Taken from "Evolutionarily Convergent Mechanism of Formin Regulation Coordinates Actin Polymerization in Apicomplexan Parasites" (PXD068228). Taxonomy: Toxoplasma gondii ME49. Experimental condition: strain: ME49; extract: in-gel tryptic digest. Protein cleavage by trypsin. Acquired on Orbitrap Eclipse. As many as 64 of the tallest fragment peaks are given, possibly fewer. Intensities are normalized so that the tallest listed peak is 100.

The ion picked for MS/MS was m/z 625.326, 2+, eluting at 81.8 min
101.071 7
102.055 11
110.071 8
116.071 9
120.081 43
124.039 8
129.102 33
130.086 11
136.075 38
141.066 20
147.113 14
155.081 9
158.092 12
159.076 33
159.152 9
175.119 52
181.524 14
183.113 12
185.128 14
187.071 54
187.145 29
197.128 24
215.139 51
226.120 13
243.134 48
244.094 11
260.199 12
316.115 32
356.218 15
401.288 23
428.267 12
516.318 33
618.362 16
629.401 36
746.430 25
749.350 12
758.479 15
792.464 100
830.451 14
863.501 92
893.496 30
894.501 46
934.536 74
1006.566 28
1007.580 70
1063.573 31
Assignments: 175.119 (y1 +R); 401.288 (y3 +LL); 516.318 (y4 +D); 629.401 (y5 +L); 792.464 (y6 +Y); 863.501 (y7 +A); 934.536 (y8 +A); 1063.573 (y9 +E); 187.071 (b2 +GE); 316.115 (b3 +E); 158.092 (y1-NH3); 159.076 (a2); 102.055 (imm(E)); 136.075 (imm(Y))
Proposed peptide: GEEAAYLDLLR (very high, 99%)
PTMs: none
Bond coverage: 8 of 10
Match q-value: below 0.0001
Precursor neutral mass: 1248.637 Da
Residues the ladder does not order: G1-E2